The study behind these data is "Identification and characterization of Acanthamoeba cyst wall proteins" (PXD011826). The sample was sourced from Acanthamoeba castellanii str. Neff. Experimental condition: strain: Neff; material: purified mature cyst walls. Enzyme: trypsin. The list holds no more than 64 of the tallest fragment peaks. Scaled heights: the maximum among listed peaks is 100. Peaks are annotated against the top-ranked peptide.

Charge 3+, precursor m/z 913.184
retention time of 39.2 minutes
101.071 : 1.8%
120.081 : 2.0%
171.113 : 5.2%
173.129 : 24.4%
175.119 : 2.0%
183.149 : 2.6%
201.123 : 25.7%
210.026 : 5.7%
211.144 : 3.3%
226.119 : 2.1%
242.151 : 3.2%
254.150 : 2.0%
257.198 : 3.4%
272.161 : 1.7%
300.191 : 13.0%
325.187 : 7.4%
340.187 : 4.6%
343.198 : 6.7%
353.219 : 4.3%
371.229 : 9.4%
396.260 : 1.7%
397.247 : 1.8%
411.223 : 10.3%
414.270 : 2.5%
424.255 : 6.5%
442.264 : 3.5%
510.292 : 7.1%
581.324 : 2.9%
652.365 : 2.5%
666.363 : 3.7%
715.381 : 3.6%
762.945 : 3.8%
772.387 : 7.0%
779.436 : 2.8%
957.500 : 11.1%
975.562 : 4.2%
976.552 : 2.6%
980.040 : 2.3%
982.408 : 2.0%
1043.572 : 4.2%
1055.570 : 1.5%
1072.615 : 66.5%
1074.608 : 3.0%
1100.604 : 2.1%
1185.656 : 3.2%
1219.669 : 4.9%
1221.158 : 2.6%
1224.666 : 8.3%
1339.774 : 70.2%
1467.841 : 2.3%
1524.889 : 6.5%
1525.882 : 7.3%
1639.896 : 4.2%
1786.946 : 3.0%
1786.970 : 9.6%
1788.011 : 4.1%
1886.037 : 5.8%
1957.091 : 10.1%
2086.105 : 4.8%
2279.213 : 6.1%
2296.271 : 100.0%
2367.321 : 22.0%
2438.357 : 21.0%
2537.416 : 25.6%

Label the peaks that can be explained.
175.119 y1 +R, 666.363 y5, 779.436 y6 +I, 975.562 y8 +PV, 1072.615 y9 +P, 1339.774 y12 +PGL, 1467.841 y13 +K, 1524.889 y14 +G, 762.945 y14^2, 1639.896 y15 +D, 1786.970 y16 +F, 1886.037 y17 +V, 1957.091 y18 +A, 2086.105 y19 +E, 1043.572 y19^2, 2296.271 y21 +PL, 2367.321 y22 +A, 2438.357 y23 +A, 1219.669 y23^2, 2537.416 y24 +V, 201.123 b2 +TV, 300.191 b3 +V, 371.229 b4 +A, 442.264 b5 +A, 980.040 b20^2, 1055.570 y9-17, 2279.213 y21-17, 353.219 b4-18, 424.255 b5-18, 173.129 a2, 414.270 a5, 171.113 int. VA, 183.149 int. PL-28, 211.144 int. PL, 242.151 int. VAA, 340.187 int. PLE, 396.260 int. KPGL, 411.223 int. APLE, 510.292 int. PLEAV, 120.081 immonium F, 1525.882 y14 M+1

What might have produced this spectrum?
TVVAAPLEAVFDGKPGLPPVITINYR (99%)